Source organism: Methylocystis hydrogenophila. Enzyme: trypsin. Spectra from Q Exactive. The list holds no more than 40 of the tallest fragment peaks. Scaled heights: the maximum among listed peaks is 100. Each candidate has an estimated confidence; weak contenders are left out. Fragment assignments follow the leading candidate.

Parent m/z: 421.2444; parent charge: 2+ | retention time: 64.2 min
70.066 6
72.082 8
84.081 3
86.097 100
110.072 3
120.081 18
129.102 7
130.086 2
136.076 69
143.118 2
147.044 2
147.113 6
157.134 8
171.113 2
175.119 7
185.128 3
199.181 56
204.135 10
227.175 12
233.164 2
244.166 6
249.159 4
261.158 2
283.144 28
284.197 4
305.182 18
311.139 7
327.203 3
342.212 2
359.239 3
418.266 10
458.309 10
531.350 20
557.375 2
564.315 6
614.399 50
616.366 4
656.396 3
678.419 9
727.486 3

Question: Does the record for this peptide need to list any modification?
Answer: No reportable modification.

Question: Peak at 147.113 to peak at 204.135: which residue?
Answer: It works out to 57.022, which fits glycine (G) (residue mass 57.021).

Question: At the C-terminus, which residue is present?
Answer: Lysine, K.

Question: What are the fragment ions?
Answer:
  84.08 imm(K-17)
  86.10 imm(L/I)
  120.08 imm(F)
  129.10 y1-18
  130.09 y1-17
  136.08 imm(Y)
  147.11 y1
  199.18 int(LL-28)
  204.14 y2
  227.18 int(LL)
  233.16 int(FL-28)
  261.16 int(FL)
  283.14 a2
  305.18 y3
  311.14 b2
  418.27 y4
  531.35 y5
  678.42 y6

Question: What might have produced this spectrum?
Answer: YFLLTGK
Conf.: 0.99